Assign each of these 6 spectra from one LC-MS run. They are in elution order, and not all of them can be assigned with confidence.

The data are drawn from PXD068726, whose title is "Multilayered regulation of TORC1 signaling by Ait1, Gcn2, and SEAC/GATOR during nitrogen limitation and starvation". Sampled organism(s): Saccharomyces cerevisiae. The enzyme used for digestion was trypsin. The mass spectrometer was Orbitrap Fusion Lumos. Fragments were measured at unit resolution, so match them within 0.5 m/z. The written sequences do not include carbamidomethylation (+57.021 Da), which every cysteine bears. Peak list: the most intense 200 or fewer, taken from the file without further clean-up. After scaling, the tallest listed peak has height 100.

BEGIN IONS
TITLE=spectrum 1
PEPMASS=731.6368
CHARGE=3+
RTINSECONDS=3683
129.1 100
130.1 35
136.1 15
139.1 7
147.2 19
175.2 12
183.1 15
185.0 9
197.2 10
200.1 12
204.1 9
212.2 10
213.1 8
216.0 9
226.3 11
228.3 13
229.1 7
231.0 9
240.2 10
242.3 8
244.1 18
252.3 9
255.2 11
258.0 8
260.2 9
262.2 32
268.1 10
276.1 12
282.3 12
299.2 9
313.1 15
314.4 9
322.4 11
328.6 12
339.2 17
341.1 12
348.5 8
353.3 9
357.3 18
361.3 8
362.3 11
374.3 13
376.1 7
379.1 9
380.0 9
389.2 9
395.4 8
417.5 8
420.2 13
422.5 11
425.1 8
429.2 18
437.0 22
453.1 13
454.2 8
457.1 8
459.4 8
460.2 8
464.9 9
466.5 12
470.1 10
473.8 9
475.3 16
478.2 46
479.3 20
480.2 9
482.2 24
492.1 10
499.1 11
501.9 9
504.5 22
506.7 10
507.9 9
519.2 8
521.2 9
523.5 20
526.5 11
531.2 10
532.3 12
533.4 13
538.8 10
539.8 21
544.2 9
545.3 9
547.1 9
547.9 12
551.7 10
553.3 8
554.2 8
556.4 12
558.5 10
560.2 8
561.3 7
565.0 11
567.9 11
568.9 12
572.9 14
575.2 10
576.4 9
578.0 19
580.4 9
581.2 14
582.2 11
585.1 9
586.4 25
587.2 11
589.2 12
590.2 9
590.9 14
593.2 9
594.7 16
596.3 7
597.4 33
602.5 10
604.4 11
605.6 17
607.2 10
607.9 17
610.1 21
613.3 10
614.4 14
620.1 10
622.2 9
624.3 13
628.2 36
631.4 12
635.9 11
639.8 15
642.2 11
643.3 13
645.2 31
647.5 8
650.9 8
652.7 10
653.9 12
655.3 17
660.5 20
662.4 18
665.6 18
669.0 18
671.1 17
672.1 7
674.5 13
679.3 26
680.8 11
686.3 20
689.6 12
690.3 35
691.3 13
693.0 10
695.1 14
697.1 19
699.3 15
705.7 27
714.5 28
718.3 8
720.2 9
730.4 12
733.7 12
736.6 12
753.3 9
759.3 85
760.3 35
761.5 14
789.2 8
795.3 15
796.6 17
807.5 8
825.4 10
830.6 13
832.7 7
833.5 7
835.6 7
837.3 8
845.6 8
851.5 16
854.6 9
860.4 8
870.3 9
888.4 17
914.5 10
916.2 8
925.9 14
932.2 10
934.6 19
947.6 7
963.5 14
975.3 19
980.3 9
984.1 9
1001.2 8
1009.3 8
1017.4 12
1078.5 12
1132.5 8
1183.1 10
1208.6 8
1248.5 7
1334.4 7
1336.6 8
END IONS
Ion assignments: 147.2 = y1, 262.2 = y2, 478.2 = y4, 593.2 = y5, 845.6 = y14^2, 228.3 = b2, 357.3 = b3, 425.1 = b7^2, 963.5 = b8, 1078.5 = b9, 604.4 = b10^2, 1336.6 = b11, 669.0 = b11^2, 129.1 = y1-H2O, 759.3 = y7-H3PO4, 888.4 = y8-H3PO4, 1132.5 = y10-H3PO4, 699.3 = precursor-H3PO4^3, 479.3 = y4+i
Match: KVEFTKDDDEEPS[Phospho]DSEDK 90% or KVEFTKDDDEEPSDS[Phospho]EDK 10%
Same sequence; the site is what is uncertain.
Modified residues: phosphorylation on S13

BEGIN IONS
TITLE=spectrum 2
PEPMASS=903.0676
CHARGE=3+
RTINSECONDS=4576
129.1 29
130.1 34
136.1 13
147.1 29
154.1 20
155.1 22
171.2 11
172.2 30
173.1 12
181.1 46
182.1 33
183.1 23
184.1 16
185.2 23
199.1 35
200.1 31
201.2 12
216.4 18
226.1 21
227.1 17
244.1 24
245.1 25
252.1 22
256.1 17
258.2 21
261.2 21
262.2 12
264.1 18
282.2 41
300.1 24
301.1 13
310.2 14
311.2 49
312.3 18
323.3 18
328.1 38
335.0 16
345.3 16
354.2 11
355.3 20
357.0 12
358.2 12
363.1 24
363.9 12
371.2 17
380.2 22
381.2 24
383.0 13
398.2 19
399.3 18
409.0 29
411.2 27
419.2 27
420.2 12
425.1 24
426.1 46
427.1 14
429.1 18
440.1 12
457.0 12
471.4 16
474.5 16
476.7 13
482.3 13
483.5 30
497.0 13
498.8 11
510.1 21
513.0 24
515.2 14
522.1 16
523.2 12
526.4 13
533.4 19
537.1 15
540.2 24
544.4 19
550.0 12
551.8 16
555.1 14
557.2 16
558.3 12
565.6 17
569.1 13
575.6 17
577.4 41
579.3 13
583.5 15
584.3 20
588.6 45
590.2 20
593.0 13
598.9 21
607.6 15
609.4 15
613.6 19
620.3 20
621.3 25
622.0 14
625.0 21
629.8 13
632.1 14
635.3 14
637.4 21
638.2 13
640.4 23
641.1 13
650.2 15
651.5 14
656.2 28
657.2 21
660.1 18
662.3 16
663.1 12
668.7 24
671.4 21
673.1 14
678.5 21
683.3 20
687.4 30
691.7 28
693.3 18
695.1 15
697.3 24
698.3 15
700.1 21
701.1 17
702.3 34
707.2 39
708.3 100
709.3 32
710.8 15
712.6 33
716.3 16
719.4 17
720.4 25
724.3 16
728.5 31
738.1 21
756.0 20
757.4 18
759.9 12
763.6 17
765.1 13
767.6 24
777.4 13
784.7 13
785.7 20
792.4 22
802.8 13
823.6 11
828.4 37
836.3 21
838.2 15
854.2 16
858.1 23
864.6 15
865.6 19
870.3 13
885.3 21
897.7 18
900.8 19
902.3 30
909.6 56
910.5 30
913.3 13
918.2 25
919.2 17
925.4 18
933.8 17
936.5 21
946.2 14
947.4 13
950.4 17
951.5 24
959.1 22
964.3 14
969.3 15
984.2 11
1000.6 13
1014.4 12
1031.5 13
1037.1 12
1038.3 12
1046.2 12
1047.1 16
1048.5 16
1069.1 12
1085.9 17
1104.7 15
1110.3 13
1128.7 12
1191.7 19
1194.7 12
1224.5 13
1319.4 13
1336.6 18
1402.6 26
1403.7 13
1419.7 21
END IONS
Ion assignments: 147.1 = y1, 363.1 = y3, 510.1 = y4, 708.3 = y6, 836.3 = y7, 950.4 = y8, 328.1 = b3, 637.4 = b12^2, 936.5 = b17^2, 426.1 = b4-NH3, 172.2 = a2, 427.1 = b4-NH3+i, 709.3 = y6+i
Match: QAQDETTPTTVTSS[Phospho]DDNKPTFSEK 45% or QAQDETTPTTVTS[Phospho]SDDNKPTFSEK 25% or QAQDETTPT[Phospho]TVTSSDDNKPTFSEK 10% or QAQDETT[Phospho]PTTVTSSDDNKPTFSEK 10%
Same sequence; the site is what is uncertain.

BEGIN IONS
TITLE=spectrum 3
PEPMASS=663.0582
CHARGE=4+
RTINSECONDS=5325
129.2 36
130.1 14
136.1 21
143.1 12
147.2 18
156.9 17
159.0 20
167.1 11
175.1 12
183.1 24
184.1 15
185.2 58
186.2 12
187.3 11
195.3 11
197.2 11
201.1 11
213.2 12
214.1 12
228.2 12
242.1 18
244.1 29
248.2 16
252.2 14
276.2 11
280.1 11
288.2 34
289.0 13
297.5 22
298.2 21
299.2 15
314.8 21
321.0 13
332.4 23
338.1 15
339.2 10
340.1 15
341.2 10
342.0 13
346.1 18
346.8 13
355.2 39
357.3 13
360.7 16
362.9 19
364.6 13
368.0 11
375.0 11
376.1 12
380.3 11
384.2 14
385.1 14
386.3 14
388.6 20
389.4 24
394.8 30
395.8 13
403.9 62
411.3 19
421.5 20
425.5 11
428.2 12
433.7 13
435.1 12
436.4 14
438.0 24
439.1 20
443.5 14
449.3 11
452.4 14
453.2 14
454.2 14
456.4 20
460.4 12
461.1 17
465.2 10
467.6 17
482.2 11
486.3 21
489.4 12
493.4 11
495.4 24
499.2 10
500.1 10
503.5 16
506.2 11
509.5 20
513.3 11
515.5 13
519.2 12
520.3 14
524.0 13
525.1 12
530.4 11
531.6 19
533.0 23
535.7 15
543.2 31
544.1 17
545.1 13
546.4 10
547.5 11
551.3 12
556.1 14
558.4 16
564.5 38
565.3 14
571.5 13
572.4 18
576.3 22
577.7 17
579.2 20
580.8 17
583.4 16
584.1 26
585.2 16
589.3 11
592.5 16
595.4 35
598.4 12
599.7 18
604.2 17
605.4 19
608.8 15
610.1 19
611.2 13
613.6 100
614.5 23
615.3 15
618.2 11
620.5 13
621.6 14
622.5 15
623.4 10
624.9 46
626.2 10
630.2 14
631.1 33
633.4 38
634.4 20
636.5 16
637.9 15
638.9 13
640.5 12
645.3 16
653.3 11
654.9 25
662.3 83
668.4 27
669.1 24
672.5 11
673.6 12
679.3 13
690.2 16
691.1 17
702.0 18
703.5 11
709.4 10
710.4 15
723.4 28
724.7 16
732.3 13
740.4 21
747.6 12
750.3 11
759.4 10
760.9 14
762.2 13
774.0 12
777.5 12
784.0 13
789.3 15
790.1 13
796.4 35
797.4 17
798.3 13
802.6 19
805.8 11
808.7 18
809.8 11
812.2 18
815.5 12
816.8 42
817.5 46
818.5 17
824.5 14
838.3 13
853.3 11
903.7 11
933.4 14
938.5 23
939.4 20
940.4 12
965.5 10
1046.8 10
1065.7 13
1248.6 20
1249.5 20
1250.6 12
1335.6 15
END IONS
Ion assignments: 175.1 = y1, 376.1 = y3, 489.4 = y4, 576.3 = y5, 633.4 = y6, 796.4 = y7, 933.4 = y8, 1248.6 = y11, 624.9 = y11^2, 1335.6 = y12, 668.4 = y12^2, 816.8 = y15^2, 355.2 = b7-H3PO4^2, 403.9 = b8-H3PO4^2, 136.1 = immonium Y, 634.4 = y6+i, 797.4 = y7+i
Match: GRSDSHS[Phospho]PLPSISPSMHYGSLNSR 55% or GRS[Phospho]DSHSPLPSISPSMHYGSLNSR 25% or GRSDS[Phospho]HSPLPSISPSMHYGSLNSR 20%
Same sequence; the site is what is uncertain.

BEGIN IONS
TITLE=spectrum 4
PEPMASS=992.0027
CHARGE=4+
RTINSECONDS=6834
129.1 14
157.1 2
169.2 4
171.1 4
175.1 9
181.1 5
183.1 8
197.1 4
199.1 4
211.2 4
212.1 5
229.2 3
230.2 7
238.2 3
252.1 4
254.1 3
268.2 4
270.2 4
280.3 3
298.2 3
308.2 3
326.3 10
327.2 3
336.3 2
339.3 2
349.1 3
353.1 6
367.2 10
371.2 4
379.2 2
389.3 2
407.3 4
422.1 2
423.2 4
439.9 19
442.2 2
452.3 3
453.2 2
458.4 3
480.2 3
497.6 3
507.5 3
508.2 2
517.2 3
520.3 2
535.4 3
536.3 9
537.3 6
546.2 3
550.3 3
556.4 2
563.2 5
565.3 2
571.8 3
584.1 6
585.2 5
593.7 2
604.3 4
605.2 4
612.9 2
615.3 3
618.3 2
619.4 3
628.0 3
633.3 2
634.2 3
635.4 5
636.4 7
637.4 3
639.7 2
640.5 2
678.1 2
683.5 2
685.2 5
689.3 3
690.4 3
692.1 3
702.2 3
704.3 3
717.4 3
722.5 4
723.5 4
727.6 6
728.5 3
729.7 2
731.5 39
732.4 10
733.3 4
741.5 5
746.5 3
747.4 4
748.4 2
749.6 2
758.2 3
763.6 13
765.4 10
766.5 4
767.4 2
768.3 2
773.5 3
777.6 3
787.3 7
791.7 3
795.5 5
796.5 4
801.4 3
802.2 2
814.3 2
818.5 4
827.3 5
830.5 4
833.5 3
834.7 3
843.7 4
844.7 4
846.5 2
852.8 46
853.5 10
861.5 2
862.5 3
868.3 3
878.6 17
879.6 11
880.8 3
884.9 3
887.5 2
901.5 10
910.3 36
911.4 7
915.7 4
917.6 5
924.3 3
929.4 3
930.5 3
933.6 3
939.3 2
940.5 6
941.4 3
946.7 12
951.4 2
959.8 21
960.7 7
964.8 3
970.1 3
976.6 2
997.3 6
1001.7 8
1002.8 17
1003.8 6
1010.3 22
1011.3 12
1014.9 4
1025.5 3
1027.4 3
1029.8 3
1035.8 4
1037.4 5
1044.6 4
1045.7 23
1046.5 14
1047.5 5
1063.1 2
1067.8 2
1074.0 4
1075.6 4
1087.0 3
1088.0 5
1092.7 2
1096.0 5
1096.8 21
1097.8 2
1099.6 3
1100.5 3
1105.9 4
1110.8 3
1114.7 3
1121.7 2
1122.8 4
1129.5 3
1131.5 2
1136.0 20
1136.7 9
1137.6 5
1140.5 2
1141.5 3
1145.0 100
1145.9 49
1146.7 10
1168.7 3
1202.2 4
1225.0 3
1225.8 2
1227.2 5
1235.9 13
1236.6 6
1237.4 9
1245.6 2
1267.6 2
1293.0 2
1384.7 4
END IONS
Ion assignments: 175.1 = y1, 635.4 = y5, 878.6 = y7, 439.9 = y7^2, 852.8 = y15^2, 910.3 = y16^2, 959.8 = y17^2, 1010.3 = y18^2, 1045.7 = y19^2, 1145.0 = y21^2, 763.6 = y21^3, 230.2 = b2, 636.4 = b6, 765.4 = b7, 862.5 = b8, 1100.5 = b10, 1235.9 = y23-H3PO4^2, 1002.8 = y28-H3PO4^3 or b10-H3PO4, 637.4 = b6+i, 766.5 = b7+i, 879.6 = y7+i
Match: TKPLPVEPAS[Phospho]PSIS[Phospho]LPTATVDNQPSGQVDSRPLHIR 65% or TKPLPVEPAS[Phospho]PS[Phospho]ISLPTATVDNQPSGQVDSRPLHIR 30%
Same sequence; the site is what is uncertain.

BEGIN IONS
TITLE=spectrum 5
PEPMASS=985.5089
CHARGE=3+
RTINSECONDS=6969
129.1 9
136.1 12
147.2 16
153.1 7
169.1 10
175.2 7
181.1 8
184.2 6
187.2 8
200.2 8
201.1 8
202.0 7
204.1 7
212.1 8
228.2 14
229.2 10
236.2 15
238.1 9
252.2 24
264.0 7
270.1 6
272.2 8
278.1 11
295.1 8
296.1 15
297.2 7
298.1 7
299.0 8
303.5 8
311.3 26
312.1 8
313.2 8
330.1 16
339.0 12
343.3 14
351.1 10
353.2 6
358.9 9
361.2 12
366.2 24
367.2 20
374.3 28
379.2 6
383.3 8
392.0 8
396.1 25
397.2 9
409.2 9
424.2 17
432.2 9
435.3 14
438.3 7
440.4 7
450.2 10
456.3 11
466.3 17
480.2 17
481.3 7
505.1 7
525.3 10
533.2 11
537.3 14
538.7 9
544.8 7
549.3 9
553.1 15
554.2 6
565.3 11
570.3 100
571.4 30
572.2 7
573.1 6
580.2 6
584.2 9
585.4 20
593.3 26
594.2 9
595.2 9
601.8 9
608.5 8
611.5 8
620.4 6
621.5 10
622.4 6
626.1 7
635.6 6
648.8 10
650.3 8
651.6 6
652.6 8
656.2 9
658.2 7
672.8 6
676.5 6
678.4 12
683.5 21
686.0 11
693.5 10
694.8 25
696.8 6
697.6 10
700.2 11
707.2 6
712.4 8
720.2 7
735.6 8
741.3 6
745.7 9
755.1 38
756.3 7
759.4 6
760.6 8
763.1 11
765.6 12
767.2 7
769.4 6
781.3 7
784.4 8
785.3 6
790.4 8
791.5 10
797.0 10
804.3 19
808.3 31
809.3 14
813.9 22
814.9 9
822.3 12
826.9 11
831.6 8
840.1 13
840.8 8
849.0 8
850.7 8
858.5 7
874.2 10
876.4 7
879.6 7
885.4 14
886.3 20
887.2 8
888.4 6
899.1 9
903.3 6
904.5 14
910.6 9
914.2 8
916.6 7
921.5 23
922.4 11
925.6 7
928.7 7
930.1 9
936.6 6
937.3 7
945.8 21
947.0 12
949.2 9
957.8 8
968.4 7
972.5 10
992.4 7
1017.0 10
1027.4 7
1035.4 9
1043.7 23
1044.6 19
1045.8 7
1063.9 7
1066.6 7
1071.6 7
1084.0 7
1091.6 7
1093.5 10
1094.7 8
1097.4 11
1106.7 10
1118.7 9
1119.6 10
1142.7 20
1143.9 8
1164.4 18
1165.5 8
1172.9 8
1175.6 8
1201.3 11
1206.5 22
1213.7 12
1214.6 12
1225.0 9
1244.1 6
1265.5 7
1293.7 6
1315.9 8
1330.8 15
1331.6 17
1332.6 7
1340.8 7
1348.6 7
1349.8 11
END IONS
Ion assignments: 147.2 = y1, 374.3 = y3, 570.3 = y5, 683.5 = y6, 784.4 = y7, 885.4 = y8, 972.5 = y9, 1043.7 = y10, 1142.7 = y11, 1213.7 = y12, 755.1 = y15^2, 366.2 = b3, 480.2 = b4, 593.3 = b5, 808.3 = b7, 921.5 = b8, 1093.5 = b10, 1265.5 = b12, 571.4 = y5+i, 594.2 = b5+i, 809.3 = b7+i, 922.4 = b8+i, 1044.6 = y10+i, 1094.7 = b10+i
Match: VEHNITNIDGATT[Phospho]PPTAVASTTIPVNIK 70% or VEHNITNIDGAT[Phospho]TPPTAVASTTIPVNIK 20% or VEHNITNIDGATTPPT[Phospho]AVASTTIPVNIK 10%
Same sequence; the site is what is uncertain.

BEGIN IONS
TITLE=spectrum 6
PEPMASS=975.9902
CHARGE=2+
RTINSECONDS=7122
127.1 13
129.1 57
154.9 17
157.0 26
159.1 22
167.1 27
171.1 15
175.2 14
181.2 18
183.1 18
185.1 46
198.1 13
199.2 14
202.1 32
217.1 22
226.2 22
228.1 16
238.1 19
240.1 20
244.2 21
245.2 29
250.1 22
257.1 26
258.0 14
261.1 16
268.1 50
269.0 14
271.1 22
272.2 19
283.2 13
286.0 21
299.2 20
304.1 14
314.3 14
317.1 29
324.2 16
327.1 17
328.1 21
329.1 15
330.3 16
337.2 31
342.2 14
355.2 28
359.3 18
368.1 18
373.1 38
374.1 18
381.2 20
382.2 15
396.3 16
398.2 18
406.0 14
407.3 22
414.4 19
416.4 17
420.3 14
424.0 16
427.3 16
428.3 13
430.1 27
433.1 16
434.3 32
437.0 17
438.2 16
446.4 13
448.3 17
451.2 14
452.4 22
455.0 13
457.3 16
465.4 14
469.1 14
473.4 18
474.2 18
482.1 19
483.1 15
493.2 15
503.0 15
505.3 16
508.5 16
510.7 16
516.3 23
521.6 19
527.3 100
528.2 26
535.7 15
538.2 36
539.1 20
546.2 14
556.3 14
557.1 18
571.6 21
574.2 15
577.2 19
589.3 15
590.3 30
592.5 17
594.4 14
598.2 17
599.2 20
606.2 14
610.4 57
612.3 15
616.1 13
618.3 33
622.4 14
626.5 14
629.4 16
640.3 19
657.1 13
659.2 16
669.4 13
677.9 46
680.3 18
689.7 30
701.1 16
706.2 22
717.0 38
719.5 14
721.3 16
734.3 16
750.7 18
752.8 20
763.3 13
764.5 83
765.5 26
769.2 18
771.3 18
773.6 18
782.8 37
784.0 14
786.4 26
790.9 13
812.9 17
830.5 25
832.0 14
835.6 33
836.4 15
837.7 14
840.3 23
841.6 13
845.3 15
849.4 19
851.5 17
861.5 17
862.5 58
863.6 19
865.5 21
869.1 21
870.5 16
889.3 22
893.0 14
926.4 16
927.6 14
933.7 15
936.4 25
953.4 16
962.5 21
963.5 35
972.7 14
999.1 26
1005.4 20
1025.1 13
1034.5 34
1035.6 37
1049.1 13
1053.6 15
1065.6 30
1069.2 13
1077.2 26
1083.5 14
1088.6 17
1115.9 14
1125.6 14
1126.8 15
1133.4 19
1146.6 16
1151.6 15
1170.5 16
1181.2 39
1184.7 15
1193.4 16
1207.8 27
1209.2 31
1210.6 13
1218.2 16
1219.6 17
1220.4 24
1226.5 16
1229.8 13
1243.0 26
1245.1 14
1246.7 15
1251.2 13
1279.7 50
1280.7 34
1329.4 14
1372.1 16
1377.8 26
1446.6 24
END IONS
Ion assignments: 527.3 = y5, 862.5 = y8, 1034.5 = y10, 689.7 = y13^2, 202.1 = b2, 299.2 = b3, 574.2 = b6, 129.1 = y1-H2O, 610.4 = y6-H3PO4, 764.5 = y8-H3PO4, 835.6 = y9-H3PO4, 1035.6 = y11-H3PO4, 1279.7 = y13-H3PO4, 185.1 = b2-NH3, 368.1 = b4-H2O, 557.1 = b6-NH3, 1226.5 = b13-NH3, 271.1 = a3, 546.2 = a6, 528.2 = y5+i, 836.4 = y9-H3PO4+i, 863.6 = y8+i
Match: SNPSTSPFVTAPGT[Phospho]PIGIK 98%
Modified residues: phosphorylation on T14